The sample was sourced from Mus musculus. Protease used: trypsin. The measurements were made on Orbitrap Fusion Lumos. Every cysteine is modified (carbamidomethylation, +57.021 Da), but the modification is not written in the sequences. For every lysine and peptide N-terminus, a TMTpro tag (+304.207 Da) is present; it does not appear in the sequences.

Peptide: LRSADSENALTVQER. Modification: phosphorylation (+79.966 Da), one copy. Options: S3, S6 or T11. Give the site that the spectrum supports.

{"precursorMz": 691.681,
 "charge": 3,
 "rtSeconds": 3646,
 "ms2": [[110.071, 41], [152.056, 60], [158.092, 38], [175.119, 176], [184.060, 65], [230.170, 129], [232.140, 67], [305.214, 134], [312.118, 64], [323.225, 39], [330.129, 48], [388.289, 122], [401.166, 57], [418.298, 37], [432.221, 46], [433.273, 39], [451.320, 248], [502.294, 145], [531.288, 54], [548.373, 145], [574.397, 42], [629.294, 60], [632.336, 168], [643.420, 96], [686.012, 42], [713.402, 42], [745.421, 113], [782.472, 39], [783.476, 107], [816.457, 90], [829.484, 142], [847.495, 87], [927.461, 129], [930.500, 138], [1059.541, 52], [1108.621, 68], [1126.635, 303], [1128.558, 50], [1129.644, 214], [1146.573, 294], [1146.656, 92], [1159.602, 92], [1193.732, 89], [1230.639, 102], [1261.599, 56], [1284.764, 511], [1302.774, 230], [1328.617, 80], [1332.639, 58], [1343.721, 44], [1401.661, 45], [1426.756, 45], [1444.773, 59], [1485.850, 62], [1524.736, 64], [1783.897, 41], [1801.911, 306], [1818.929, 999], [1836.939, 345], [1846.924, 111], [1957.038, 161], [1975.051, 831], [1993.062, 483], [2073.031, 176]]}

S3 is the modified position, so the peptide reads LRS[+79.9663]ADSENALTVQER. b5 at 927.461, y10 at 1146.573 and y12 at 1332.639: consistent with S3, not with S6. A fit to y5 at 632.336, y8 at 930.500 and y10 at 1146.573 is obtained with S3 and not with T11.

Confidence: 99%
Explained peaks:
158.09	y1-NH3
175.12	y1
305.21	cleaved tag
418.30	b1
432.22	y3
531.29	y4
574.40	b2
629.29	b8++
632.34	y5
643.42	b3-H3PO4
686.01	prec-NH3+++
713.40	a3
745.42	y6
816.46	y7
829.48	b5-H3PO4
927.46	b5
930.50	y8
1059.54	y9
1128.56	y10-H2O
1146.57	y10
1159.60	b8-H3PO4
1230.64	b9-H3PO4
1261.60	y11
1328.62	b9
1332.64	y12
1343.72	b10-H3PO4
1401.66	y13-H3PO4
1444.77	b11-H3PO4
1524.74	b11-H2O
2073.03	prec